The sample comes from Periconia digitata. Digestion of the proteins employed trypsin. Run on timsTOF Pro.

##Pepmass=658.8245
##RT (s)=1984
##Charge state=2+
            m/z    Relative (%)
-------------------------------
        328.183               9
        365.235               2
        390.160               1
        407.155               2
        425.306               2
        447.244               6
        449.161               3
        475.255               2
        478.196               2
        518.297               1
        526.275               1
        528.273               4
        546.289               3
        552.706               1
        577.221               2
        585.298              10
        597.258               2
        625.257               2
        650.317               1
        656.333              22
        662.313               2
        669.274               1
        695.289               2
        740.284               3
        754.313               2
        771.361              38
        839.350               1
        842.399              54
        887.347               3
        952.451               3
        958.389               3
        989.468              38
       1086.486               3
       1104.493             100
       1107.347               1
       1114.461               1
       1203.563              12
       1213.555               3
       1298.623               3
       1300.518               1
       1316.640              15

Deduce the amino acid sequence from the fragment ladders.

Precursor m/z 658.8245 at 2+ works out to 1315.634 Da neutral mass.

y ions, from the C-terminus, starting at water plus a proton (19.018):
y? 528.273: +509.255 = a stretch of undetermined residues
y? 585.298: +57.025 = G
y? 656.333: +71.035 = A
y? 771.361: +115.028 = D
y? 842.399: +71.038 = A
y? 989.468: +147.069 = F
y? 1104.493: +115.025 = D
y? 1203.563: +99.070 = V
Mass difference, last y ion to MH+: 113.08 = L/I

The b series goes from the N-terminus, and its starting value is a proton (1.007):
b? 328.183: +327.176 = a stretch of undetermined residues
b? 475.255: +147.072 = F
b? 546.289: +71.034 = A

Result: LVDFADAG<gap 509.255>, incomplete where a mass is shown. L stands for leucine or isoleucine, which have the same mass.

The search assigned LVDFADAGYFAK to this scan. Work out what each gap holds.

YFAK weighs 509.264, for the gap of 509.255.
The peptide's calculated mass is 1315.645 Da.

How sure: 99%
Matched peaks: b3 = 328.18 | internal DAGY = 407.16 | internal DFAD = 449.16 | b4 = 475.26 | a5 = 518.30 | y4 = 528.27 | b5 = 546.29 | y5 = 585.30 | parent-NH3^2 = 650.32 | y6 = 656.33 | y7 = 771.36 | y8 = 842.40 | y9 = 989.47 | y10-H2O = 1086.49 | y10 = 1104.49 | y11 = 1203.56 | parent = 1316.64